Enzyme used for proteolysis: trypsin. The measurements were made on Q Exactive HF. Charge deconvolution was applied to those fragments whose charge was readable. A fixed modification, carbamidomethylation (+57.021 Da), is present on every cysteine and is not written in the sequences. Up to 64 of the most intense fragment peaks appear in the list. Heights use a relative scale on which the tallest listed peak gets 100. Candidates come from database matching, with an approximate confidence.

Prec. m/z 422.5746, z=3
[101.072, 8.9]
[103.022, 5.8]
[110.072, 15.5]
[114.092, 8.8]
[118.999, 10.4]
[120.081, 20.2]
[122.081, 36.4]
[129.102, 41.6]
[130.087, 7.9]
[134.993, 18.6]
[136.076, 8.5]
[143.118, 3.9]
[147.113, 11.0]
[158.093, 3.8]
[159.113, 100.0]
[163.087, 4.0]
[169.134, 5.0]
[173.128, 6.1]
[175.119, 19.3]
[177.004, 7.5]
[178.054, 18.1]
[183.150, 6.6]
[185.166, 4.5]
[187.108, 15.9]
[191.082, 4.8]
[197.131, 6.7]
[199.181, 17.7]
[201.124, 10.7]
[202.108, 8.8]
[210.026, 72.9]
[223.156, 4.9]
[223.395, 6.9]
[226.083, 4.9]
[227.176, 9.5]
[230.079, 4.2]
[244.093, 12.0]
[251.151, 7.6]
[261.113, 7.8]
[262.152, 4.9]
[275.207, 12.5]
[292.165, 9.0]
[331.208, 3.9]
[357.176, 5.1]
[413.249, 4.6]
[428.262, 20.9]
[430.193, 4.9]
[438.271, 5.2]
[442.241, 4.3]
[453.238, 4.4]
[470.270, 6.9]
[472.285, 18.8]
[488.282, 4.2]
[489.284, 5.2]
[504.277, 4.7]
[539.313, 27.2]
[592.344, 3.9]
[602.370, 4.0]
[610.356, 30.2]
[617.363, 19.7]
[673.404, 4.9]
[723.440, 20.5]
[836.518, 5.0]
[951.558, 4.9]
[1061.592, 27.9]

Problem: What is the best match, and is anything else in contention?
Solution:
1) SVQDILATYKK (prob. 99%)

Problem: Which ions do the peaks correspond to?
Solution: a2 = 159.113; y1-H2O = 129.102; y5 = 610.356; y9-H2O = 1061.592; y6 = 723.440; b2 = 187.108; y2 = 275.207; y1 = 147.113; imm Q = 101.072; imm Y = 136.076; y1-NH3 = 130.087; y3 = 438.271; int. QDI = 357.176; y7 = 836.518; b4 = 430.193; y8 = 951.558; y5-H2O = 592.344

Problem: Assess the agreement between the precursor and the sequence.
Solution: Using the theoretical m/z of 422.5748, one obtains an error of -0.6 ppm.

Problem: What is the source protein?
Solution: Protein transport protein SEC24 (SEC24, P40482, Saccharomyces cerevisiae), residues 678 to 688.

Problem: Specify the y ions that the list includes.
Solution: y1, y2, y3, y5, y6, y7 and y8.